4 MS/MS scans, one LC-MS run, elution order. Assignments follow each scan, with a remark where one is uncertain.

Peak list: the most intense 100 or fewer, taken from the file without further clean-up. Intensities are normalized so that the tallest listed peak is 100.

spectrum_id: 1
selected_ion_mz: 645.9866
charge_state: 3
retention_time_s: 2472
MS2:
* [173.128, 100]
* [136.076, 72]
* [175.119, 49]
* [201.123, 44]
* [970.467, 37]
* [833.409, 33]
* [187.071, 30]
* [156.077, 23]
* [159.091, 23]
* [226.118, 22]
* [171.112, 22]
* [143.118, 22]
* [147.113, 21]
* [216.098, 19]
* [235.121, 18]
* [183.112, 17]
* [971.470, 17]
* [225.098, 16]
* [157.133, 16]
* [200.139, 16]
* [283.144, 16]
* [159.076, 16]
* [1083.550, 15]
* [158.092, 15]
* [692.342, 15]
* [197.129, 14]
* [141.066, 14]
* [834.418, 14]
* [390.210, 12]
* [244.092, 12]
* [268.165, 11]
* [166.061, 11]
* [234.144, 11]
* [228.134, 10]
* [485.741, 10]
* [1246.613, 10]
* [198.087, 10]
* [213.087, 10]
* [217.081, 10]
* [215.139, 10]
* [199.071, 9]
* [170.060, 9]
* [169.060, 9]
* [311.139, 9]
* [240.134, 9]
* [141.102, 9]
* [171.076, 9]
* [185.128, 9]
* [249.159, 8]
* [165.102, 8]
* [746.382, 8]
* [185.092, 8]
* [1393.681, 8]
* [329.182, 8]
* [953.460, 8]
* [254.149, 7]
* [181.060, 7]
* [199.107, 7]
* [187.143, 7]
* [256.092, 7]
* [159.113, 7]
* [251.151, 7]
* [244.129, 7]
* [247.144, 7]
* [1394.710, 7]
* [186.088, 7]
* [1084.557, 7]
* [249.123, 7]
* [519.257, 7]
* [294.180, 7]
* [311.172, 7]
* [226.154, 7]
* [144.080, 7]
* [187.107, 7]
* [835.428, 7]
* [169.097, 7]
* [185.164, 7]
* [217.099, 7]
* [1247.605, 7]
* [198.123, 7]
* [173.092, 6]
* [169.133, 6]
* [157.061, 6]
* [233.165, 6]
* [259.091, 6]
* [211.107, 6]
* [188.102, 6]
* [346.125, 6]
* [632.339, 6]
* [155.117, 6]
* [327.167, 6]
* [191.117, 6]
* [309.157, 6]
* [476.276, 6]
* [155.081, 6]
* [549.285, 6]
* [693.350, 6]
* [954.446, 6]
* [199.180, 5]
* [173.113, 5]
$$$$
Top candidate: LGEGSVFYIHSNLESQR [highly likely, 90%]
Molecular formula: C85H130N24O28 | Error: -5.5 ppm | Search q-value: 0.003
Peak annotations: 136.076 [imm(Y)] | 143.118 [a(2)] | 158.092 [y(1)-NH3] | 171.112 [b(2)] | 175.119 [y(1)] | 226.118 [int. GSV-H2O] | 244.092 [int. GEG] | 244.129 [int. GSV] | 390.210 [y(3)] | 485.741 [y(8)^2] | 519.257 [y(4)] | 632.339 [y(5)] | 746.382 [y(6)] | 833.409 [y(7)] | 834.418 [y(7) isotope] | 835.428 [y(7) 2nd isotope] | 970.467 [y(8)] | 971.470 [y(8) isotope] | 1083.550 [y(9)] | 1084.557 [y(9) isotope] | 1246.613 [y(10)] | 1393.681 [y(11)]

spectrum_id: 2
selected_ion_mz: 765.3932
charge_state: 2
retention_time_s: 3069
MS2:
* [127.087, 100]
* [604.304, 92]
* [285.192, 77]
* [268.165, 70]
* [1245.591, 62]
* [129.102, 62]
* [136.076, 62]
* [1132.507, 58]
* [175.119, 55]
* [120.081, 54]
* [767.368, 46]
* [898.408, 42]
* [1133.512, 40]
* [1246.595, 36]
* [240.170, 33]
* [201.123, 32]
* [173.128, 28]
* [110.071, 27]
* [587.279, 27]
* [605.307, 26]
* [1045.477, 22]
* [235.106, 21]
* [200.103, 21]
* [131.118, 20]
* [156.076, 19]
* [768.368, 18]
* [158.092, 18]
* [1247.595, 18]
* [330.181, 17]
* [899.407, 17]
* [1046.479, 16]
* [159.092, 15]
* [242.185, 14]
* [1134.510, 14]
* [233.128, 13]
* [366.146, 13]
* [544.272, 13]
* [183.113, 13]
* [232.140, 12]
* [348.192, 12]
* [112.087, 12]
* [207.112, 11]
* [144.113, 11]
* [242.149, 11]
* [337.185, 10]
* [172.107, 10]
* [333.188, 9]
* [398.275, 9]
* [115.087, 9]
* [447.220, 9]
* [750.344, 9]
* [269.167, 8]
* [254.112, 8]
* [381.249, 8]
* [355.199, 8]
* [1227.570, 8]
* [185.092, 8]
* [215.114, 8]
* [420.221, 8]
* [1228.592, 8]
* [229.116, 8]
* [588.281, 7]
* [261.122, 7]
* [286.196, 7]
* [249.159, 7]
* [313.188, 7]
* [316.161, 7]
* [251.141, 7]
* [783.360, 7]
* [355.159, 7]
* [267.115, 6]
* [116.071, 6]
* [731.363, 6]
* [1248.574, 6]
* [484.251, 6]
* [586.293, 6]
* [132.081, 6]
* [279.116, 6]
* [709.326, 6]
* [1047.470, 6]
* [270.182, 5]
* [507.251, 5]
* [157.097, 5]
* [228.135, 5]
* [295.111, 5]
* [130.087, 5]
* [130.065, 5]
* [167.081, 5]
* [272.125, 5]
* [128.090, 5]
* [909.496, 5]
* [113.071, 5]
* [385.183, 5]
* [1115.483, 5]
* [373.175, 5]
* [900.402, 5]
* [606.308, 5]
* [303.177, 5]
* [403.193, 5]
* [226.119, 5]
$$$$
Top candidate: IK(+43.01)LSFMYPSSTGR [about even, 45%]; alternatively (+43.01)-IKLSFMYPSSTGR [about even, 45%]
The peaks do not settle the modification site.
Peak annotations under the best match: 112.087 [imm(R-NH3)] | 120.081 [imm(F)] | 136.076 [imm(Y)] | 157.097 [int. PS-CO] | 158.092 [y(1)-NH3] | 167.081 [int. PS-H2O] | 173.128 [int. LS-CO] | 175.119 [y(1)] | 183.113 [int. LS-H2O] | 185.092 [int. PS] | 201.123 [int. LS] | 207.112 [int. SF-CO] | 215.114 [y(2)-NH3] | 232.140 [y(2)] | 233.128 [int. YP-CO] | 235.106 [int. SF] | 254.112 [int. PSS-H2O] | 261.122 [int. YP] | 267.115 [int. MY-CO] | 268.165 [b(2)-NH3] | 269.167 [b(2)-NH3 isotope] | 272.125 [int. PSS] | 279.116 [int. FM] | 285.192 [b(2)] | 286.196 [b(2) isotope] | 295.111 [int. MY] | 316.161 [y(3)-NH3] | 330.181 [int. LSF-H2O] | 333.188 [y(3)] | 348.192 [int. LSF] | 366.146 [int. SFM] | 381.249 [b(3)-NH3] | 398.275 [b(3)] | 403.193 [y(4)-NH3] | 420.221 [y(4)] | 507.251 [y(5)] | 586.293 [y(6)-H2O] | 587.279 [y(6)-NH3] | 588.281 [y(6)-NH3 isotope] | 604.304 [y(6)] | 605.307 [y(6) isotope] | 606.308 [y(6) 2nd isotope] | 750.344 [y(7)-NH3] | 767.368 [y(7)] | 768.368 [y(7) isotope] | 898.408 [y(8)] | 899.407 [y(8) isotope] | 1045.477 [y(9)] | 1046.479 [y(9) isotope] | 1115.483 [y(10)-NH3] | 1132.507 [y(10)] | 1133.512 [y(10) isotope] | 1134.510 [y(10) 2nd isotope] | 1227.570 [y(11)-H2O] | 1245.591 [y(11)] | 1246.595 [y(11) isotope] | 1247.595 [y(11) 2nd isotope]

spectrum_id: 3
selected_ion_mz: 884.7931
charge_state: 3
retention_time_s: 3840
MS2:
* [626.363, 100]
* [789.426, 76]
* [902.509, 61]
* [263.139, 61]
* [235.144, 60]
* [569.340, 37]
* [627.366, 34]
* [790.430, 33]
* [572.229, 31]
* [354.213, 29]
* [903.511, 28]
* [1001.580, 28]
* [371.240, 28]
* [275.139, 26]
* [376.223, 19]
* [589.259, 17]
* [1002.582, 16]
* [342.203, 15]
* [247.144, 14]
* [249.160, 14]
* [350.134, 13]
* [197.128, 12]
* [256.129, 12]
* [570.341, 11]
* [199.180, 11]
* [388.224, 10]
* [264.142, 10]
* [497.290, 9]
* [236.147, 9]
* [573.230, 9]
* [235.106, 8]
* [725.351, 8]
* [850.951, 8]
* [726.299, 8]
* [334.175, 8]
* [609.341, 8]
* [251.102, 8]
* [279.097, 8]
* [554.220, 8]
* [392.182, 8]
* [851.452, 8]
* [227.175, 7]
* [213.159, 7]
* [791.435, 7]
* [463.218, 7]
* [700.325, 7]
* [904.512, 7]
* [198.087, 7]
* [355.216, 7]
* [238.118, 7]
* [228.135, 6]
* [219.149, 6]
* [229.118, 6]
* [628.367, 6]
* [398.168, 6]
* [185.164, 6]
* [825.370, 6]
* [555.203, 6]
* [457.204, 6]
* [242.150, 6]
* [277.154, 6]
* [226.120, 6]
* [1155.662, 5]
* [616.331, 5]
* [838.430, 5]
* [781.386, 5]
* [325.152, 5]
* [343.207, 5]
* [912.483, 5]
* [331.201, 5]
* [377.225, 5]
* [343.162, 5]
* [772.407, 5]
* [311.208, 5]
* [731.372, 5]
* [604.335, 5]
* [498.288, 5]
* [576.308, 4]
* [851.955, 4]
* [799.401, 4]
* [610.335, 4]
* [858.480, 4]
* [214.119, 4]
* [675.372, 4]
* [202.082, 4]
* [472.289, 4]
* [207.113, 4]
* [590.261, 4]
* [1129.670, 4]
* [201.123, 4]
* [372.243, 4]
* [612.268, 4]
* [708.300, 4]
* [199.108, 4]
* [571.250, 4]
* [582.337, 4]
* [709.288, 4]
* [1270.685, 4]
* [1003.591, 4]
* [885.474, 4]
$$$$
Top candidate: YVLLDYAPGTSNDK(+114.03)VLYGPTPVR [highly likely, 85%]
Molecular formula: C122H186N28O38 | Error: +3.5 ppm | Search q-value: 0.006
Peak annotations: 185.164 [int. VL-CO] | 197.128 [int. PV] | 199.108 [int. PT] | 199.180 [int. LL-CO] | 201.123 [int. LD-CO] | 202.082 [int. SN] | 207.113 [int. YA-CO] | 213.159 [int. VL] | 226.120 [int. APG] | 227.175 [int. LL] | 228.135 [y(4)-NH3^2] | 229.118 [int. LD] | 235.106 [int. YA] | 235.144 [a(2)] | 236.147 [a(2) isotope] | 238.118 [int. PGT-H2O] | 249.160 [int. LY-CO] | 251.102 [int. DY-CO] | 256.129 [int. PGT] | 263.139 [b(2)] | 264.142 [b(2) isotope] | 277.154 [int. LY] | 279.097 [int. DY] | 334.175 [int. LYG] | 342.203 [int. K(+114.03)V] | 343.162 [int. PGTS] | 343.207 [int. K(+114.03)V isotope] | 350.134 [int. DYA] | 354.213 [y(3)-NH3] | 355.216 [y(3)-NH3 isotope] | 371.240 [y(3)] | 372.243 [y(3) isotope] | 376.223 [b(3)] | 377.225 [b(3) isotope] | 392.182 [int. LDY] | 457.204 [int. PGTSN] | 463.218 [int. LDYA] | 472.289 [y(4)] | 569.340 [y(5)] | 570.341 [y(5) isotope] | 572.229 [int. PGTSND] | 573.230 [int. PGTSND isotope] | 604.335 [b(5)] | 609.341 [y(6)-NH3] | 626.363 [y(6)] | 627.366 [y(6) isotope] | 628.367 [y(6) 2nd isotope] | 789.426 [y(7)] | 790.430 [y(7) isotope] | 791.435 [y(7) 2nd isotope] | 838.430 [b(7)] | 902.509 [y(8)] | 903.511 [y(8) isotope] | 904.512 [y(8) 2nd isotope] | 1001.580 [y(9)] | 1002.582 [y(9) isotope] | 1003.591 [y(9) 2nd isotope]

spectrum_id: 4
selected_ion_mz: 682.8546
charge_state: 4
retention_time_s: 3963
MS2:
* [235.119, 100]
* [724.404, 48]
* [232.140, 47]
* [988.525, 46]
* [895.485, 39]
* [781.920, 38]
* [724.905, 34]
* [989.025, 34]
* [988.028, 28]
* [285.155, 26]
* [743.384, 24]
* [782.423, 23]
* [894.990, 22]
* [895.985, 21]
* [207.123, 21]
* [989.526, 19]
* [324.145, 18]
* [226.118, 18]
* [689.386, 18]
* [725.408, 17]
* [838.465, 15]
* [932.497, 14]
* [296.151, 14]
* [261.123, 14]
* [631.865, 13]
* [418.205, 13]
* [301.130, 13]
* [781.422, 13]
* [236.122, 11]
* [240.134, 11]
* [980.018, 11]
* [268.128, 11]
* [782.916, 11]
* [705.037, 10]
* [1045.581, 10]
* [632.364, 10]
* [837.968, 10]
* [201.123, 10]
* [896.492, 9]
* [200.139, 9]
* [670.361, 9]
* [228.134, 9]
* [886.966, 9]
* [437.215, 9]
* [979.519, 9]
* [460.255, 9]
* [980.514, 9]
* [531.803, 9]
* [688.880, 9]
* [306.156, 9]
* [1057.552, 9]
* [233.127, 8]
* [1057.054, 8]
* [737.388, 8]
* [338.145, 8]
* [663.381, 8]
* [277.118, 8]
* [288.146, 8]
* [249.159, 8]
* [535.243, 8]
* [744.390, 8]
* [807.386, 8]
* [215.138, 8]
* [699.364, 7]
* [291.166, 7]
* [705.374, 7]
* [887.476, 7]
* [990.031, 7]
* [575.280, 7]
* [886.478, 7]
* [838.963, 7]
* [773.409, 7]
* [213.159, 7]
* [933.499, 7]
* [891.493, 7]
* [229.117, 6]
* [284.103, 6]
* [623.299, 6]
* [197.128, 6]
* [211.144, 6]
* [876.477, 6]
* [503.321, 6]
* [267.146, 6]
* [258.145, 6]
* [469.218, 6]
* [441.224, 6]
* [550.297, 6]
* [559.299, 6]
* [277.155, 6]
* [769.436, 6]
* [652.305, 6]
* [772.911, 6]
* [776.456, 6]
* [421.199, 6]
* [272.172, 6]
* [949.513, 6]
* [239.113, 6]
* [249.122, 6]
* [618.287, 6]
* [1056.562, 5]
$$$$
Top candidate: NGIYAPHWNIN(+0.98)ANSLLYVIRGEGR [more likely than not, 80%]; alternatively NGIYAPHWN(+0.98)INANSLLYVIRGEGR [less likely, 10%]
The peaks do not settle the modification site.
Peak annotations under the best match: 232.140 [y(2)] | 267.146 [b(3)-H2O] | 268.128 [b(3)-NH3] | 285.155 [b(3)] | 306.156 [int. APH] | 418.205 [y(4)] | 421.199 [int. PHW] | 469.218 [int. YAPH] | 531.803 [y(9)^2] | 535.243 [int. PHWN] | 575.280 [b(10)-NH3^2] | 631.865 [y(11)^2] | 632.364 [y(11)^2 isotope] | 670.361 [y(6)-NH3] | 688.880 [y(12)^2] | 705.037 [y(18)^3] | 705.374 [y(18)^3 isotope] | 724.404 [y(13)^2] | 724.905 [y(13)^2 isotope] | 725.408 [y(13)^2 2nd isotope] | 737.388 [y(19)^3] | 769.436 [y(7)-NH3] | 772.911 [y(14)-H2O^2] | 773.409 [y(14)-NH3^2] | 781.920 [y(14)^2] | 782.423 [y(14)^2 isotope] | 838.465 [y(15)^2] | 838.963 [y(15)^2 isotope] | 886.478 [y(16)-H2O^2] | 886.966 [y(16)-NH3^2] | 887.476 [y(16)-NH3^2 isotope] | 895.485 [y(16)^2] | 895.985 [y(16)^2 isotope] | 896.492 [y(16)^2 2nd isotope] | 932.497 [y(8)-NH3] | 933.499 [y(8)-NH3 isotope] | 949.513 [y(8)] | 979.519 [y(17)-H2O^2] | 980.018 [y(17)-H2O^2 isotope] | 980.514 [y(17)-H2O^2 2nd isotope] | 988.525 [y(17)^2] | 989.025 [y(17)^2 isotope] | 989.526 [y(17)^2 2nd isotope] | 990.031 [y(17)^2 3rd isotope] | 1045.581 [y(9)-NH3] | 1057.054 [y(18)^2] | 1057.552 [y(18)^2 isotope]

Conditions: Peptides were generated by digestion with trypsin. The data were collected using HCD fragmentation.